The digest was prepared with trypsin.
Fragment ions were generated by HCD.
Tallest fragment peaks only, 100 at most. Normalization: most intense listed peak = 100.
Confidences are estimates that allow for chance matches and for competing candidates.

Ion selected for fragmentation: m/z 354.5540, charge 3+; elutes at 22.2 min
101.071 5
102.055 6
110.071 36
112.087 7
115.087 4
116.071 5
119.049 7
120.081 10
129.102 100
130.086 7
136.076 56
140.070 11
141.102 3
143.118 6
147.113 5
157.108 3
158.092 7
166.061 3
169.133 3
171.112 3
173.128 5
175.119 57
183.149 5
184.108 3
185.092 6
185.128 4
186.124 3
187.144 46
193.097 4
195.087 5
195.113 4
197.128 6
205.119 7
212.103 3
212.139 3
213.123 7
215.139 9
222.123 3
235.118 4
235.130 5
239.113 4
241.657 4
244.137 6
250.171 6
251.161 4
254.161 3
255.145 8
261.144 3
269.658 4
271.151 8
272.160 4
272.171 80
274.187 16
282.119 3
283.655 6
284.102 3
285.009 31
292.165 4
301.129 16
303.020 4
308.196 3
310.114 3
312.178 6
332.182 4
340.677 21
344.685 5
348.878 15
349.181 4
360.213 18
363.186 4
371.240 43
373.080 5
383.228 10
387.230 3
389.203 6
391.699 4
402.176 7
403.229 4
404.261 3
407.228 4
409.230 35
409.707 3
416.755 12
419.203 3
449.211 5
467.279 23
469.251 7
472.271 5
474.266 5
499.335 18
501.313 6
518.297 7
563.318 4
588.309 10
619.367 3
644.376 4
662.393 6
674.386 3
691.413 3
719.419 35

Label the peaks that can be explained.
Imm-R-17 at 112.087; Imm-Y at 136.076; y1-18 at 157.108; y1-17 at 158.092; y1 at 175.119; y3(2+) at 186.124; b2-18 at 212.139; b2-17 at 213.123; y4-17(2+) at 241.657; y4(2+) at 250.171; y2-18 at 254.161; y2-17 at 255.145; internal-TIG at 272.160; y2 at 272.171; precursor-17(3+) at 348.878; y6(2+) at 360.213; y3 at 371.240; b4-17 at 383.228; b7-17(2+) at 387.230; y7(2+) at 416.755; y8(2+) at 467.279; y4 at 499.335; b5 at 563.318; y5 at 662.393; b6-17 at 674.386; b6 at 691.413; y6 at 719.419

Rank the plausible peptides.
KTIGYKVPR - secure

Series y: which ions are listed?
y1, y2, y3, y4, y5, y6, y7 and y8.

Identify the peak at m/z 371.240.
That's y3 at m/z 371.240, in other words the last 3 residues (VPR), charge 1+.